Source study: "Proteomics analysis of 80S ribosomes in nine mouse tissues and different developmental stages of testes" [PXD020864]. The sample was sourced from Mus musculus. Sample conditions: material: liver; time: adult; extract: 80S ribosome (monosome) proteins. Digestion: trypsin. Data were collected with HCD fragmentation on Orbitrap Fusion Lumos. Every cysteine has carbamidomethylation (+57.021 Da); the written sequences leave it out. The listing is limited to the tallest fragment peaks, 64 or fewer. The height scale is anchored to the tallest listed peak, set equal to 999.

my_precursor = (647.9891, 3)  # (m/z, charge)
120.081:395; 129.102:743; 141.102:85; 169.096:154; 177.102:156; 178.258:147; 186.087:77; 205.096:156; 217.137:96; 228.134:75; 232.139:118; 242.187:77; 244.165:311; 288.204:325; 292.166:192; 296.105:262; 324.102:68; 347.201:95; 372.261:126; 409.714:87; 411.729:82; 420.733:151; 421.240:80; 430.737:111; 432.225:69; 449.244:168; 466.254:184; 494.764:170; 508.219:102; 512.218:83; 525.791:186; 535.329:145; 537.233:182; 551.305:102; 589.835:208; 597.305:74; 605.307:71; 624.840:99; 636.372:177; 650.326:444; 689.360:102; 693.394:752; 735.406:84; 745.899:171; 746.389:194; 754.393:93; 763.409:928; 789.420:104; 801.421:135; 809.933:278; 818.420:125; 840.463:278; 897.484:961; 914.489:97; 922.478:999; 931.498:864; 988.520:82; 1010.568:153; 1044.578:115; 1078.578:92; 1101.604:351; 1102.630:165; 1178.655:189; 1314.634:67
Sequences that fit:
- CYQLEFGRDLEKDIR - 0.99
PTMs: only the fixed ones | Chemical formula: C84H132N24O27S | Intensity explained: 17% | Source protein: Annexin A7 (Anxa7, Q07076) | Position in protein: 273-287 | Organism: Mus musculus | Precursor neutral mass: 1940.945 Da | Order taken from the database: C1-Y2, R8-D13, I14-R15
What each peak is: 288.204: y2; 1044.578: y8; 1101.604: y9; 551.305: y9(2+); 624.840: y10(2+); 689.360: y11(2+); 745.899: y12(2+); 809.933: y13(2+); 324.102: b2; 801.421: y13-NH3(2+); 296.105: a2; 120.081: F immonium
Probably mixed in: LNDGHLIPALGFGTYKPK, 3+, precursor 647.69. Ions: 228.134: b2; 244.165: y2; 372.261: y3; 535.329: y4; 636.372: y5; 650.326: b6; 693.394: y6; 763.409: b7; 840.463: y7; 897.484: y8; 931.498: b9; 1010.568: y9; 1178.655: y11